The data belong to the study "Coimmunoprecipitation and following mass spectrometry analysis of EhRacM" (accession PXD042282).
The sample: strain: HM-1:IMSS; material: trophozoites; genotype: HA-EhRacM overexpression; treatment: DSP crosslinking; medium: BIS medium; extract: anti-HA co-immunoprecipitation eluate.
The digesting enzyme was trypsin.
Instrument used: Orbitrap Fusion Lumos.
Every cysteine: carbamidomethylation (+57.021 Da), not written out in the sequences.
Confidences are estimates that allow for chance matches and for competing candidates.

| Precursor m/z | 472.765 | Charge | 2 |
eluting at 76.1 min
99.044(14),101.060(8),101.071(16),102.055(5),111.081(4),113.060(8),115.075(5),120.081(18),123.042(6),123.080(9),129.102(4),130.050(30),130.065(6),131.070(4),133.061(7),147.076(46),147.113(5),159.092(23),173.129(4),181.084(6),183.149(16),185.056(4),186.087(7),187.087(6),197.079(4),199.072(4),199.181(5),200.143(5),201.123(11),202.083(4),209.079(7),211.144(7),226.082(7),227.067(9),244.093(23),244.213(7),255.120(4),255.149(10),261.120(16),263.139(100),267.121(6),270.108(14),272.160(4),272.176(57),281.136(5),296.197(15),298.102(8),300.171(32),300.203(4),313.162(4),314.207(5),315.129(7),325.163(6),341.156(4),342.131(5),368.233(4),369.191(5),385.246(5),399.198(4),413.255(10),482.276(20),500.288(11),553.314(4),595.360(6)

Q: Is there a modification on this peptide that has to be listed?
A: Modifications to report: none.

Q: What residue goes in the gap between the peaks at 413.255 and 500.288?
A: The spacing comes out at 87.033. That corresponds to serine (S), residue mass 87.032.

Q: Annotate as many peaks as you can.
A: 147.076 -> y1 +Q; 261.120 -> y2 +N; 300.171 -> b2 +WI; 413.255 -> b3 +L; 500.288 -> b4 +S; 130.050 -> y1-NH3; 244.093 -> y2-NH3; 315.129 -> y3-NH3; 482.276 -> b4-H2O; 595.360 -> b5-H2O; 272.176 -> a2; 272.160 -> internal SIA; 296.197 -> internal ILS-H2O; 314.207 -> internal ILS; 385.246 -> internal LSIA; 101.071 -> imm Q; 159.092 -> imm W

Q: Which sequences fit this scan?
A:
- WILSIANQ (confidence 0.99)

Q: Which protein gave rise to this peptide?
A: DUF4870 domain-containing protein (EHI_054480, C4M2H9), residues 125 to 132.

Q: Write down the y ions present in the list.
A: y1 and y2.

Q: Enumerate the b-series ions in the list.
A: b2, b3 and b4.